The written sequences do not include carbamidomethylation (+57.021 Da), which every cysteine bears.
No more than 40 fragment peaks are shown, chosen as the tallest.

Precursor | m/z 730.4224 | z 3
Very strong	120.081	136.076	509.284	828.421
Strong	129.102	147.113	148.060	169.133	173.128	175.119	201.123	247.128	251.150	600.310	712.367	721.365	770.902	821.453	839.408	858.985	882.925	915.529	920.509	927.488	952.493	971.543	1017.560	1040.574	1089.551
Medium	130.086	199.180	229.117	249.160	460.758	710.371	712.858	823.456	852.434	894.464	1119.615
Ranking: {"EGLLALVKPGERIPADGIIVE": 0.60}
Explained peaks:
ion	m/z
y(1)+	148.060
y(2)-H2O+	229.117
y(2)+	247.128
b(17)++	858.985
b(18)++	915.529

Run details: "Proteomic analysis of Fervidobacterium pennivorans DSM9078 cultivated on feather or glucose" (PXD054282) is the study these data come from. Organism(s): Fervidobacterium pennivorans DSM 9078. Conditions of this sample: strain: DSM 9078; genome: CP003260. The proteins were cleaved with trypsin. Recorded on Orbitrap Exploris 480.